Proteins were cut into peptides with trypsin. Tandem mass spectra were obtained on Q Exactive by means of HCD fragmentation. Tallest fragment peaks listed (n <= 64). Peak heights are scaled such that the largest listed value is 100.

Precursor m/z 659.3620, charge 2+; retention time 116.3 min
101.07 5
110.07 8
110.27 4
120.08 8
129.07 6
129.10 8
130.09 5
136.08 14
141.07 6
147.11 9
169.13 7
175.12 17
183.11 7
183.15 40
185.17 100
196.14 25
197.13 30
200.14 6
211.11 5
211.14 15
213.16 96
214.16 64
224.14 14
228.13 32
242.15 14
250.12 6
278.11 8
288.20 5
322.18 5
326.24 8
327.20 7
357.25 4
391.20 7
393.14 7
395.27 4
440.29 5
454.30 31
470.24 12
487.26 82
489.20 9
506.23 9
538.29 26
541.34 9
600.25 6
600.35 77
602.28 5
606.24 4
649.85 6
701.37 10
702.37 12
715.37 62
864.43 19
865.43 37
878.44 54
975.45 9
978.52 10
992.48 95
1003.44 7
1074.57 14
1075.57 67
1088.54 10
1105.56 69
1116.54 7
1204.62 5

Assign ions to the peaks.
y1+ = 175.12; y4+ = 487.26; y5+ = 600.35; y6+ = 715.37; y7+ = 878.44; y8+ = 992.48; y9+ = 1105.56; b2+ = 213.16; b3+ = 326.24; b4+ = 440.29; y4-NH3+ = 470.24; y8-NH3+ = 975.45; y9-NH3+ = 1088.54; a2+ = 185.17; internal LP-CO = 183.15; internal IN-CO = 200.14; internal LP = 211.14; internal IN = 228.13; internal NY-CO = 250.12; internal NY = 278.11; internal VIN = 327.20; internal INY = 391.20; internal NYD = 393.14; internal INYD = 506.23; imm Y = 136.08

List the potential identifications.
LVINYDLPTNR
How sure: confident

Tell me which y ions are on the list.
y1, y4, y5, y6, y7, y8 and y9.

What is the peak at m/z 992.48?
At m/z 992.48 the ion is y8+, which denotes the last 8 residues (NYDLPTNR), charge 1+.